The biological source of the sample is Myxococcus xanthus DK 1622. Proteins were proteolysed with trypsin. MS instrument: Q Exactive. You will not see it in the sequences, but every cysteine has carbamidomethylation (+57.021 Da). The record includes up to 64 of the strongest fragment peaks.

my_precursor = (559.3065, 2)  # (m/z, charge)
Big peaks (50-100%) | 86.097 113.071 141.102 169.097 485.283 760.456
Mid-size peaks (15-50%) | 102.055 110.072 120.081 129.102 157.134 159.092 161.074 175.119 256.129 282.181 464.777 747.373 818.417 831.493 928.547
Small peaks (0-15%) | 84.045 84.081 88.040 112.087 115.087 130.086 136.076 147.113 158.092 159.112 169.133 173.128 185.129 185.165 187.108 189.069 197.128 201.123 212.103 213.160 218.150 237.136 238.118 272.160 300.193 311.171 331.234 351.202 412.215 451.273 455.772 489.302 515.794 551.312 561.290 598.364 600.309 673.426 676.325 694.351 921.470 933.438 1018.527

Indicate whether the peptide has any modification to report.
No.

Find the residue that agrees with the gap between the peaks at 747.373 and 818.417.
Delta = 71.044; match: alanine (A) (residue mass 71.037).

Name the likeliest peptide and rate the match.
VSLAFDPVGGR (prob. 95%)

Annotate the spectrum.
86.097	Imm-L/I
485.283	y5
169.097	b2-18
747.373	y7
282.181	b3-18
818.417	y8
175.119	y1
120.081	Imm-F
187.108	b2
600.309	y6
272.160	internal SLA
159.112	a2
311.171	internal PVGG
88.040	Imm-D
300.193	b3
158.092	y1-17
112.087	Imm-R-17
1018.527	y10

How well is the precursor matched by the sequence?
The error is +5.1 ppm, given a calculated m/z of 559.3037.

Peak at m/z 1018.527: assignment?
It is y10 at m/z 1018.527: the last 10 residues (SLAFDPVGGR), charge 1+.

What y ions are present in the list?
y1, y5, y6, y7, y8 and y10.